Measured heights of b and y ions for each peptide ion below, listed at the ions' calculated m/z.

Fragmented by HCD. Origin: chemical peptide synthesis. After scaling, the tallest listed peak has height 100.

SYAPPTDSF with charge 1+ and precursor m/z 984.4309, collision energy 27
- 251.1026 (1) b2
- 322.1397 (2) b3
- 419.1925 (1) b4
- 516.2453 (2) b5
- 566.2457 (5) y5
- 617.2930 (1) b6
- 663.2985 (100) y6
- 732.3199 (2) b7
- 734.3356 (9) y7

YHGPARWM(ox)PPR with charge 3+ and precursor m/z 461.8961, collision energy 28
- 175.1190 (1) y1
- 301.1295 (32) b2
- 358.1510 (3) b3
- 369.2245 (3) y3
- 508.2320 (1) b8++
- 513.7687 (12) y8++
- 542.2795 (100) y9++
- 610.8089 (6) y10++
- 702.3392 (1) y5

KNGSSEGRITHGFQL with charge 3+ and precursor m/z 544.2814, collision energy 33
- 132.1019 (71) y1
- 260.1605 (26) y2
- 387.1987 (9) b4
- 407.2289 (4) y3
- 408.2242 (2) y7++
- 408.7016 (5) b8++
- 464.2504 (11) y4
- 465.2436 (3) b9++
- 514.7855 (5) y9++
- 515.7675 (9) b10++
- 584.2969 (26) b11++
- 601.3093 (6) y5
- 603.2733 (5) b6
- 612.8076 (55) b12++
- 666.3387 (3) y12++
- 686.3419 (100) b13++
- 694.8495 (18) y13++
- 751.8710 (21) y14++

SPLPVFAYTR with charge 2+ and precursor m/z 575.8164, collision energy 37
- 175.1190 (7) y1
- 185.0921 (45) b2
- 276.1666 (2) y2
- 298.1761 (9) b3
- 329.1714 (1) y5++
- 395.2289 (1) b4
- 427.2320 (7) y7++
- 439.2299 (4) y3
- 483.7740 (1) y8++
- 494.2973 (1) b5
- 510.2671 (9) y4
- 657.3355 (37) y5
- 756.4039 (15) y6
- 853.4567 (100) y7
- 966.5407 (11) y8
- 976.5139 (1) b9
- 1063.5935 (1) y9

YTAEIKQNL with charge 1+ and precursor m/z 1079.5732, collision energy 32
- 132.1019 (1) y1
- 265.1183 (20) b2
- 336.1554 (13) b3
- 374.2034 (8) y3
- 465.1980 (100) b4
- 502.2984 (62) y4
- 578.2820 (26) b5
- 615.3824 (17) y5
- 706.3770 (10) b6
- 744.4250 (4) y6
- 815.4622 (3) y7
- 834.4356 (47) b7
- 948.4785 (12) b8

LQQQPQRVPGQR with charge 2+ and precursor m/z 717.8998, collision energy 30
- 175.1190 (79) y1
- 242.1499 (47) b2
- 370.2085 (19) b3
- 457.2518 (100) y4
- 469.2700 (11) y8++
- 498.2671 (12) b4
- 533.2993 (11) y9++
- 556.3202 (19) y5
- 879.4796 (16) b7
- 978.5479 (51) b8
- 1260.6808 (54) b11

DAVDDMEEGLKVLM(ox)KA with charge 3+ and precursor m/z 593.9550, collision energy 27
- 187.0713 (29) b2
- 218.1499 (3) y2
- 286.1397 (10) b3
- 365.1853 (1) y3
- 401.1667 (1) b4
- 438.2728 (1) y8++
- 478.2694 (1) y4
- 502.7941 (2) y9++
- 567.3154 (5) y10++
- 577.3378 (1) y5
- 632.8356 (8) y11++
- 690.3491 (21) y12++
- 705.4327 (1) y6
- 747.8625 (100) y13++
- 797.3968 (54) y14++
- 832.9153 (1) y15++
- 875.5383 (1) y8
- 1004.5809 (1) y9
- 1133.6234 (1) y10

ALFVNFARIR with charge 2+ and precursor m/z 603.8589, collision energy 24
- 175.1190 (93) y1
- 185.1284 (22) b2
- 332.1969 (50) b3
- 431.2653 (20) b4
- 438.2641 (34) y7++
- 511.7983 (56) y8++
- 776.4526 (46) y6
- 1032.5989 (100) b9

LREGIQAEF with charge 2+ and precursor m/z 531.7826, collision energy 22
- 166.0863 (65) y1
- 270.1924 (7) b2
- 295.1288 (16) y2
- 349.2032 (10) b6++
- 366.1660 (11) y3
- 384.7218 (33) b7++
- 399.2350 (2) b3
- 449.2431 (88) b8++
- 456.2565 (1) b4
- 494.2245 (8) y4
- 569.3406 (23) b5
- 697.3992 (62) b6
- 768.4363 (75) b7
- 793.3727 (3) y7
- 897.4789 (100) b8
- 949.4738 (1) y8

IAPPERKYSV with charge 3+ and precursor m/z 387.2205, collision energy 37
- 118.0863 (7) y1
- 185.1284 (10) b2
- 205.1183 (7) y2
- 391.2138 (1) y6++
- 439.7402 (16) y7++
- 488.2665 (9) y8++
- 496.2766 (4) y4
- 652.3777 (8) y5
- 781.4203 (12) y6
- 878.4730 (100) y7
- 975.5258 (2) y8

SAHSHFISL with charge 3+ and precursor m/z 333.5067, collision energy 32
- 110.0706 (100) imm H
- 132.1019 (55) y1
- 159.0764 (11) b2
- 219.1339 (9) y2
- 260.6168 (28) b5++
- 296.1353 (48) b3
- 334.1510 (34) b6++
- 383.1674 (43) b4
- 520.2263 (100) b5
- 667.2947 (41) b6

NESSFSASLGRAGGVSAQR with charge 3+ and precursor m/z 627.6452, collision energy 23
- 175.1190 (1) y1
- 244.0928 (30) b2
- 331.1248 (6) b3
- 418.1569 (2) b4
- 451.2518 (1) y9++
- 461.2467 (2) y4
- 479.7625 (6) y10++
- 536.3045 (3) y11++
- 565.2253 (1) b5
- 579.8206 (12) y12++
- 604.2888 (1) b12++
- 615.3391 (16) y13++
- 617.3365 (2) y6
- 658.8551 (32) y14++
- 674.3580 (1) y7
- 710.8444 (1) b15++
- 732.3893 (21) y15++
- 745.3951 (1) y8
- 775.9053 (32) y16++
- 819.4213 (100) y17++
- 883.9426 (3) y18++

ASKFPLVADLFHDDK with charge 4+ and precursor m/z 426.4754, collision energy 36
- 147.1128 (24) y1
- 159.0764 (16) b2
- 257.6164 (7) y4++
- 262.1397 (50) y2
- 266.1499 (8) b5++
- 287.1714 (27) b3
- 331.1506 (6) y5++
- 377.1667 (50) y3
- 387.6927 (13) y6++
- 434.2398 (100) b4
- 445.2061 (8) y7++
- 480.7247 (10) y8++
- 514.2256 (98) y4
- 530.2589 (2) y9++
- 531.2925 (42) b5
- 644.3766 (21) b6
- 661.2940 (69) y5
- 774.3781 (33) y6
- 889.4050 (39) y7
- 960.4421 (42) y8
- 1059.5105 (7) y9
- 1172.5946 (2) y10

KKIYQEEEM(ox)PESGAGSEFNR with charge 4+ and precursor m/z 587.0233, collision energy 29
- 129.1022 (41) b2++
- 175.1190 (17) y1
- 257.1972 (3) b2
- 289.1619 (16) y2
- 326.6561 (5) y5++
- 355.1668 (6) y6++
- 370.2813 (8) b3
- 399.1936 (14) b9+++
- 419.1961 (4) y8++
- 436.2303 (77) y3
- 460.2478 (6) b7++
- 474.5587 (3) b11+++
- 503.5694 (4) b12+++
- 522.5766 (4) b13+++
- 524.7691 (24) b8++
- 533.3446 (6) b4
- 565.2628 (56) b15+++
- 565.2729 (56) y4
- 575.7598 (11) y11++
- 598.2868 (100) b9++
- 646.8132 (11) b10++
- 652.3049 (31) y5
- 709.3264 (80) y6
- 711.3345 (23) b11++
- 754.8505 (5) b12++
- 780.3635 (15) y7
- 783.3613 (32) b13++
- 790.4457 (5) b6
- 818.8798 (13) b14++
- 837.3849 (23) y8
- 847.3905 (13) b15++
- 924.4170 (46) y9
- 1048.5310 (6) b8
- 1195.5664 (11) b9